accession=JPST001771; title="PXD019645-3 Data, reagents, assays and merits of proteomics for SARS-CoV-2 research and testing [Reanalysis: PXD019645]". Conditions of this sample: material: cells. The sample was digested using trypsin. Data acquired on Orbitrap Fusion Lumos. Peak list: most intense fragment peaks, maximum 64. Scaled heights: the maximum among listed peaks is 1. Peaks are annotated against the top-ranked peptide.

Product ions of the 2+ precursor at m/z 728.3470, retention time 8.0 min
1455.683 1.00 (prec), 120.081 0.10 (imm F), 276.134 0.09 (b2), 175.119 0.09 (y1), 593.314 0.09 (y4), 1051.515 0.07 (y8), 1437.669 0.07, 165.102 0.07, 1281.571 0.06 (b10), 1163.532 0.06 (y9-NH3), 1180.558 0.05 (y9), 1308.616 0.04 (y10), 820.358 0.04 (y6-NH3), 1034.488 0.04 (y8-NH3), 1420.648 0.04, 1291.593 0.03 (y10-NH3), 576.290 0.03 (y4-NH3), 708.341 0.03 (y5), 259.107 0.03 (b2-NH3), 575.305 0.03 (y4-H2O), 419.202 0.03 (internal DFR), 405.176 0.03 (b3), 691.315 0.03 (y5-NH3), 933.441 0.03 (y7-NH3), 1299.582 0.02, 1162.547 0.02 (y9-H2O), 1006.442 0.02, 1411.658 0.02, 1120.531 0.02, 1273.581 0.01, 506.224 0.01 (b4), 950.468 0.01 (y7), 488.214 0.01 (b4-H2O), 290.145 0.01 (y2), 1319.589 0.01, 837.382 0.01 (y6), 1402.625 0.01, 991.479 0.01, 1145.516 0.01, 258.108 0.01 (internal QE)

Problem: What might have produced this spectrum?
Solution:
1. FQETLEDFRDR (99%)

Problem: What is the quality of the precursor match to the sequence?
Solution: A theoretical m/z of 728.3468 puts the error at +0.3 ppm.

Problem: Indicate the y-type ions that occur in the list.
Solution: y1, y2, y4, y5, y6, y7, y8, y9 and y10.